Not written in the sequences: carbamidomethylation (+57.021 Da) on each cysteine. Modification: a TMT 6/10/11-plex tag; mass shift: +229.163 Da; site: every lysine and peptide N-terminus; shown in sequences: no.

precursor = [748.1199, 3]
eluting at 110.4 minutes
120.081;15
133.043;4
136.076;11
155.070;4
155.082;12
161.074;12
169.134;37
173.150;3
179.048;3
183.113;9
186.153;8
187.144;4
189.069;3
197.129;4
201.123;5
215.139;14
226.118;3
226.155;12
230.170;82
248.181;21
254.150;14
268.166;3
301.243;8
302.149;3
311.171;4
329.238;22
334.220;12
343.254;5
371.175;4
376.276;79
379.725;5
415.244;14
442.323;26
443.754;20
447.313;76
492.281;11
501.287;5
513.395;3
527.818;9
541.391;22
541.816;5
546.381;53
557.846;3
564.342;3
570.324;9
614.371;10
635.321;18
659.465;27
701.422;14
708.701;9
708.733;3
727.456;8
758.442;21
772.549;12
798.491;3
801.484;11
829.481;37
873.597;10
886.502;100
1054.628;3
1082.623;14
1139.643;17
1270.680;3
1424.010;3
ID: VLVCGAGPVGMVTLLVAK (very high, 99%)
PTMs: only the fixed ones
Calculated mass: 2241.3358 Da
Matched intensity: 76%
Taxon: Mus musculus
Observed mass: 2241.338 Da
Peak identities: 133.043 (C(cam) immonium); 155.082 (internal-GP); 161.074 (internal-GM-CO); 169.134 (internal-PV-CO); 183.113 (internal-VT-H2O); 187.144 (internal-TL-CO); 189.069 (internal-GM); 197.129 (internal-PV); 201.123 (internal-VT); 215.139 (internal-TL); 226.118 (internal-AGP); 230.170 (cleaved tag); 254.150 (internal-GPV); 301.243 (a1); 311.171 (internal-GPVG); 329.238 (b1); 376.276 (y1); 442.323 (b2); 447.313 (y2); 513.395 (a3); 541.391 (b3); 546.381 (y3); 659.465 (y4); 701.422 (b4); 758.442 (b5); 772.549 (y5); 801.484 (a6); 829.481 (b6); 873.597 (y6); 886.502 (b7); 1054.628 (a9); 1082.623 (b9); 1139.643 (b10); 1270.680 (b11)

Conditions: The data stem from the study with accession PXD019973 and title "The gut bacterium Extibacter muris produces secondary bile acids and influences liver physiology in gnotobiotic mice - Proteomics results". The sample material stems from Mus musculus. Liver lysed in urea/CHAPS buffer, desalted, TMT-10-plex labelled; nano-UPLC (C18, 150 min gradient) on Q Exactive HF; search against mouse UniProt in ProteomeDiscoverer 2.2. Experimental condition: material: liver. Digestion: trypsin. Data were collected on Q Exactive HF.